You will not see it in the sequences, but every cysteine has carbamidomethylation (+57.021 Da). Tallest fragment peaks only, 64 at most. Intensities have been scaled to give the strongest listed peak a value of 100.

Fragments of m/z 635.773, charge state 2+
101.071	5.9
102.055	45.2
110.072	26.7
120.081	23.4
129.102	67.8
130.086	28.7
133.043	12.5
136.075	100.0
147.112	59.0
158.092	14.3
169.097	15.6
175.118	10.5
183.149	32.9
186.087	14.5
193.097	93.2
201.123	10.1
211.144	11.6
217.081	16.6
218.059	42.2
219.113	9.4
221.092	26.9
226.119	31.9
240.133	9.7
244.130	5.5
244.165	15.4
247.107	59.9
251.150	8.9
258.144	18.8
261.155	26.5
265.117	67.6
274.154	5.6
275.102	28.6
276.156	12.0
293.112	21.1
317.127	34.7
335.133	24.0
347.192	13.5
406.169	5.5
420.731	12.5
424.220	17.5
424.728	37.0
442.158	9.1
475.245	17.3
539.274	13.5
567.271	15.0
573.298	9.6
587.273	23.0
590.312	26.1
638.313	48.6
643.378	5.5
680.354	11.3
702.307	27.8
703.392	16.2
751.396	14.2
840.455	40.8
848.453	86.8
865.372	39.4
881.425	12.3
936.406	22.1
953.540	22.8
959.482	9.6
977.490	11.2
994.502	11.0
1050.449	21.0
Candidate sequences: {"GYNAYDYYNK": "99%"}
Modified residues: none
Chemical formula: C59H75N13O19
Share of listed intensity explained: 39%
Backbone bonds with an ion: 8 of 9
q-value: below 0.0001
Species: Nasonia vitripennis
Observed mass: 1269.531 Da
Fragment matches:
129.10 → y1-H2O
130.09 → y1-NH3
136.08 → Imm-Y
147.11 → y1
193.10 → a2
221.09 → b2
244.13 → y2-NH3
261.16 → y2
317.13 → b3-H2O
335.13 → b3
406.17 → b4
424.22 → y3
442.16 → internal YDY
587.27 → y4
702.31 → y5
865.37 → y6
936.41 → y7
1050.45 → y8
Probably mixed in: GCVLHISNLEK (2+, m/z 635.34): b2 218.06, y2 276.16, b5 567.27, y5 590.31, b6 680.35, y6 703.39, y7 840.46, b8 881.43, y8 953.54

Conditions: Biological source: Nasonia vitripennis. The peptides come from proteins digested with trypsin. Data acquired on Q Exactive HF.